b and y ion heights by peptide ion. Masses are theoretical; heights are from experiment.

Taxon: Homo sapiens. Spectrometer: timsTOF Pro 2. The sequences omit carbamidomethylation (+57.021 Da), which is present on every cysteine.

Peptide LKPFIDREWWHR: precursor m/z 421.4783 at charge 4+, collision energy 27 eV
312.178 0.61 = y(2); 542.757 0.65 = y(7)++; 599.299 1.00 = y(8)++; 672.833 1.00 = y(9)++; 684.336 0.52 = y(4); 714.419 0.22 = b(6); 721.360 0.36 = y(10)++; 813.379 0.23 = y(5)

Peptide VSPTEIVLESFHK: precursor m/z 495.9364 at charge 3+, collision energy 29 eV
514.251 0.48 = b(5); 518.272 0.56 = y(4); 601.824 0.88 = y(10)++; 627.335 0.71 = b(6); 647.315 0.45 = y(5); 760.399 0.66 = y(6); 859.467 0.41 = y(7); 1202.642 1.00 = y(10)

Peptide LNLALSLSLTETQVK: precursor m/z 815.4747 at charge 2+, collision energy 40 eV
228.134 0.54 = b(2); 341.218 0.73 = b(3); 412.255 1.00 = b(4); 525.340 0.78 = b(5); 612.372 0.11 = b(6); 725.456 0.35 = b(7); 812.488 0.18 = b(8); 905.494 0.39 = y(8); 925.572 0.33 = b(9); 1105.610 0.73 = y(10);
1218.694 0.61 = y(11); 1289.731 0.13 = y(12); 1483.837 0.39 = b(14); 1516.858 0.15 = y(14)

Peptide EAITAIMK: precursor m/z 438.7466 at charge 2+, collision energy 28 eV
278.153 0.41 = y(2); 391.237 0.38 = y(3); 462.274 0.43 = y(4); 486.256 0.42 = b(5); 563.322 1.00 = y(5); 676.406 0.41 = y(6); 730.380 0.88 = b(7); 747.443 0.56 = y(7)

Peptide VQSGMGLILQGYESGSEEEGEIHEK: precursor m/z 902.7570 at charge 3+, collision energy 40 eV
228.134 1.00 = b(2); 315.166 0.52 = b(3); 372.188 0.36 = b(4); 413.214 0.69 = y(3); 485.727 0.90 = y(8)++; 503.228 0.52 = b(5); 526.298 0.45 = y(4); 560.250 0.55 = b(6); 673.334 0.43 = b(7); 712.362 0.40 = y(6);
786.418 0.35 = b(8); 840.355 0.95 = y(15)++; 899.502 0.33 = b(9); 904.384 0.79 = y(16)++; 960.927 0.61 = y(17)++; 970.448 0.36 = y(8); 1017.469 0.52 = y(18)++; 1099.490 0.44 = y(9); 1102.521 0.50 = y(20)++; 1186.522 0.24 = y(10);
1196.552 0.41 = y(22)++; 1240.068 0.78 = y(23)++; 1243.544 0.39 = y(11); 1330.576 0.29 = y(12); 1459.618 0.15 = y(13)

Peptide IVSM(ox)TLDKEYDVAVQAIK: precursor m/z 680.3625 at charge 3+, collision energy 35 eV
331.234 0.56 = y(3); 459.293 0.67 = y(4); 558.361 0.68 = y(5); 629.398 0.73 = y(6); 632.351 0.65 = y(11)++; 689.864 0.76 = y(12)++; 705.845 0.49 = b(12)++; 728.466 0.52 = y(7); 746.406 0.83 = y(13)++; 776.386 0.70 = b(7);
796.930 0.54 = y(14)++; 843.493 0.46 = y(8); 913.964 1.00 = y(16)++; 963.498 0.92 = y(17)++; 1006.557 0.41 = y(9); 1135.599 0.05 = y(10)

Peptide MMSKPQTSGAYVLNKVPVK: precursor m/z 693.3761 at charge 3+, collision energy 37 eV
246.181 0.55 = y(2); 343.234 0.64 = y(3); 399.266 0.73 = y(7)++; 474.717 0.90 = b(9)++; 478.215 0.21 = b(4); 510.236 0.58 = b(10)++; 530.332 0.63 = y(9)++; 570.397 0.56 = y(5); 591.768 0.77 = b(11)++; 641.302 0.76 = b(12)++;
684.440 0.89 = y(6); 688.401 0.55 = y(13)++; 754.865 0.80 = b(14)++; 797.524 0.80 = y(7); 800.956 0.56 = y(15)++; 865.004 0.52 = y(16)++; 868.447 0.49 = b(16)++; 896.593 0.55 = y(8); 908.520 0.58 = y(17)++; 948.428 0.47 = b(9);
966.508 0.50 = b(18)++; 974.040 0.55 = y(18)++; 1019.465 1.00 = b(10); 1059.656 0.26 = y(9); 1182.528 0.33 = b(11); 1187.715 0.34 = y(11); 1274.747 0.28 = y(12)

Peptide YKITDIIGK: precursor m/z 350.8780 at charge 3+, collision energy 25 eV
311.166 1.00 = b(5)++; 317.218 0.43 = y(3); 405.250 0.68 = b(3); 506.297 0.20 = b(4); 621.324 0.37 = b(5); 646.377 0.20 = y(6); 734.408 0.40 = b(6)

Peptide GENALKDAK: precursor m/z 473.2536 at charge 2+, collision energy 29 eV
301.114 0.58 = b(3); 372.151 0.76 = b(4); 461.272 0.38 = y(4); 574.356 0.68 = y(5); 613.330 1.00 = b(6); 645.393 0.52 = y(6); 728.357 0.52 = b(7); 759.436 0.50 = y(7); 799.394 0.44 = b(8)

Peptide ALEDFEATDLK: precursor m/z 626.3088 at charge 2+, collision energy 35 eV
260.197 0.39 = y(2); 314.171 0.36 = b(3); 375.224 0.32 = y(3); 429.198 0.03 = b(4); 476.271 0.65 = y(4); 547.309 0.97 = y(5); 576.266 0.32 = b(5); 676.351 0.15 = y(6); 705.309 0.20 = b(6); 776.346 0.38 = b(7);
823.420 0.31 = y(7); 938.447 0.85 = y(8); 1067.489 1.00 = y(9); 1105.505 0.22 = b(10)

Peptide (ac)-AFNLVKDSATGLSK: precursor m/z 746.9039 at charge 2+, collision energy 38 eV
234.145 0.46 = y(2); 347.229 0.65 = y(3); 404.250 0.85 = y(4); 505.298 0.77 = y(5); 576.335 0.47 = y(6); 587.319 0.28 = b(5); 663.367 0.52 = y(7); 715.414 0.54 = b(6); 778.394 1.00 = y(8); 830.441 0.05 = b(7);
988.510 0.45 = b(9); 1089.557 0.44 = b(10)

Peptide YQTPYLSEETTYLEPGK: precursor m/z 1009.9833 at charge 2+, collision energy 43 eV
292.129 1.00 = b(2); 301.187 0.47 = y(3); 393.177 0.98 = b(3); 653.293 0.82 = b(5); 766.377 0.73 = b(6); 908.472 0.27 = y(8); 1037.515 0.52 = y(9)

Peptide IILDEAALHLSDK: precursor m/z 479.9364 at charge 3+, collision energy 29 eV
349.172 0.60 = y(3); 427.740 0.26 = y(8)++; 462.256 0.52 = y(4); 549.775 0.80 = y(10)++; 599.315 0.65 = y(5); 606.317 0.66 = y(11)++; 712.399 1.00 = y(6); 783.436 0.32 = y(7); 854.473 0.42 = y(8); 983.516 0.26 = y(9);
1098.543 0.41 = y(10)

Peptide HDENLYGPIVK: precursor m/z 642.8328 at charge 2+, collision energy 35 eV
382.136 0.71 = b(3); 513.340 0.91 = y(5); 609.263 0.75 = b(5); 676.403 1.00 = y(6); 772.326 0.39 = b(6); 789.487 0.68 = y(7); 829.348 0.84 = b(7); 903.530 0.59 = y(8); 1039.484 0.59 = b(9); 1147.599 0.61 = y(10)